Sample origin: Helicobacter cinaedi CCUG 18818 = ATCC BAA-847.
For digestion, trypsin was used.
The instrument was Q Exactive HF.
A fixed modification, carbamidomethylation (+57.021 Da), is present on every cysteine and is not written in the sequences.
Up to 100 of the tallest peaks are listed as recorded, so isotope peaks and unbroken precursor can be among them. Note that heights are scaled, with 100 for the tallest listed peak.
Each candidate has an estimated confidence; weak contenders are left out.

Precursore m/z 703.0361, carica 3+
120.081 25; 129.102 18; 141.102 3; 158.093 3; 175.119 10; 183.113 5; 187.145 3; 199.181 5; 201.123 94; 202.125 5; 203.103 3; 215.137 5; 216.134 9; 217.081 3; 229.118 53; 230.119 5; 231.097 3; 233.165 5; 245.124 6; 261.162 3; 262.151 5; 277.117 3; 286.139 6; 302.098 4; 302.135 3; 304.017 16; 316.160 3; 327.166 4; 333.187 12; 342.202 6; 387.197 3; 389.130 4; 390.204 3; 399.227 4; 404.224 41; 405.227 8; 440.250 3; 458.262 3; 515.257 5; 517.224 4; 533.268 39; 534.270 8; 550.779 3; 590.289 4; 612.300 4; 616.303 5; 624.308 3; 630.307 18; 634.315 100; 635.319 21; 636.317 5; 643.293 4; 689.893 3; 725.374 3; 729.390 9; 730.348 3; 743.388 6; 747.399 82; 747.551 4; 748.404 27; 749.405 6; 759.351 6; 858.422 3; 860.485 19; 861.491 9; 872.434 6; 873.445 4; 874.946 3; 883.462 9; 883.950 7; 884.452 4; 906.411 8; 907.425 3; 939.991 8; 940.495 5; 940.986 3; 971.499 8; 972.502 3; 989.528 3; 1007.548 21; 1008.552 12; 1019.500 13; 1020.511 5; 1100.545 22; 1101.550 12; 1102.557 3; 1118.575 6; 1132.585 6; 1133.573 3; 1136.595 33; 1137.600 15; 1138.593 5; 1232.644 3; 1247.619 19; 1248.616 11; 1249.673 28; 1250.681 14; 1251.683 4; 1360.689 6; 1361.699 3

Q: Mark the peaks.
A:
- y1 +R, 175.12
- y2 +S, 262.15
- y3 +A, 333.19
- y4 +A, 404.22
- y5 +E, 533.27
- y6 +T, 634.32
- y7 +L, 747.40
- y8 +I, 860.49
- y9 +F, 1007.55
- y10 +E, 1136.60
- y11 +I, 1249.67
- y16²⁺, 883.46
- y17²⁺ +L, 939.99
- b2 +DL, 229.12
- b3 +L, 342.20
- b4 +G, 399.23
- b6 +DE, 643.29
- b8 +SK, 858.42
- b9 +I, 971.50
- b10 +E, 1100.55
- b10²⁺, 550.78
- b11 +F, 1247.62
- b11²⁺, 624.31
- b12 +I, 1360.69
- y1-NH3, 158.09
- y2-NH3, 245.12
- y3-NH3, 316.16
- y4-NH3, 387.20
- y5-H2O, 515.26
- y6-H2O, 616.30
- y7-H2O, 729.39
- y9-H2O, 989.53
- y10-H2O, 1118.58
- y11-NH3, 1232.64
- y16-NH3²⁺, 874.95
- a2, 201.12
- internal LT-CO, 187.15
- internal TE-CO, 203.10
- internal LT, 215.14
- internal SK, 216.13
- internal ES, 217.08
- internal TE, 231.10
- internal FI-CO, 233.17
- internal FI, 261.16
- internal EF, 277.12
- internal LGD, 286.14
- internal GDE, 302.10
- internal TEA, 302.14
- internal GDES, 389.13
- internal IEF, 390.20
- internal ESKI, 458.26
- immonium F, 120.08
- a2 M+1, 202.13
- b2 M+1, 230.12
- y4 M+1, 405.23
- y5 M+1, 534.27
- y6 M+1, 635.32
- y6 M+2, 636.32
- y7 M+1, 748.40
- y7 M+2, 749.41
- y8 M+1, 861.49
- y17²⁺ M+1, 940.50
- b9 M+1, 972.50
- y9 M+1, 1008.55
- b10 M+1, 1101.55
- b10 M+2, 1102.56
- y10 M+1, 1137.60
- y10 M+2, 1138.59
- b11 M+1, 1248.62
- y11 M+1, 1250.68
- y11 M+2, 1251.68
- b12 M+1, 1361.70

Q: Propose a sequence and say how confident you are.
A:
1) DLLGDESKIEFILTEAASR (secure)